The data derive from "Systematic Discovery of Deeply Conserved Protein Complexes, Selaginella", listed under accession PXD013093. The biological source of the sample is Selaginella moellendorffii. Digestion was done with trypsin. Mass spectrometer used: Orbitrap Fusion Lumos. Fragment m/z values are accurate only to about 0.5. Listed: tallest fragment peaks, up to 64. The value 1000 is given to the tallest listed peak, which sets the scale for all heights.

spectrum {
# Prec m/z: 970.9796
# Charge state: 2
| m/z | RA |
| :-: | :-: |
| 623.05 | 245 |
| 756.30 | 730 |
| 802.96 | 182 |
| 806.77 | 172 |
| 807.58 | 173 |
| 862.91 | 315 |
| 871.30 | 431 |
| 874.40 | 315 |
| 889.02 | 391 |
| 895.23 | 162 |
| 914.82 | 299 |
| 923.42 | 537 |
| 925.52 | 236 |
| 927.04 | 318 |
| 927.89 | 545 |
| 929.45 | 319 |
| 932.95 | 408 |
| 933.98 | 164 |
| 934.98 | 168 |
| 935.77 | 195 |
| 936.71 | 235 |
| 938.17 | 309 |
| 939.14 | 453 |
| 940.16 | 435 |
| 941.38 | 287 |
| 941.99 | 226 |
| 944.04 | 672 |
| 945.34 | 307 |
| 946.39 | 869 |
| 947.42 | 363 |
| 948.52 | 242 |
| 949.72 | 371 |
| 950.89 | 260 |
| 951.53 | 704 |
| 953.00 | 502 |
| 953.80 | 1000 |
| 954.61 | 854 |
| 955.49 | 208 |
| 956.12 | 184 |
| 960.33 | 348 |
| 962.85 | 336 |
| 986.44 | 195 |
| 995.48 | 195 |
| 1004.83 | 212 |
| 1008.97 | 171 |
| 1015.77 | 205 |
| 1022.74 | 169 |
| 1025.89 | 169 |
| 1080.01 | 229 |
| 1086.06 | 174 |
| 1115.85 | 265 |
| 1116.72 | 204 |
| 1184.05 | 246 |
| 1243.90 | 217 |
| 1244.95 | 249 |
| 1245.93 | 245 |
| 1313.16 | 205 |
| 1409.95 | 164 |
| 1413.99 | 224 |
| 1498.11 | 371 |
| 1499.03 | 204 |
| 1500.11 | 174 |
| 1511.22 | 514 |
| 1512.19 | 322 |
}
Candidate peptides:
* AEETPAVKEEVEGGAPEAK (99%)
Elemental formula: C82H133N21O33 | Calculated mass: 1939.9375 Da | Precursor error: +3.7 ppm | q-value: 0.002 | Protein match: CRAL-TRIO domain-containing protein (SELMODRAFT_124840, D8SU07) | Protein positions: 192-210 | Taxon: Selaginella moellendorffii | Observed mass: 1939.945 Da
Marked peaks: y17^2+ = 871.30 | y18^2+ = 935.77 | y10 = 986.44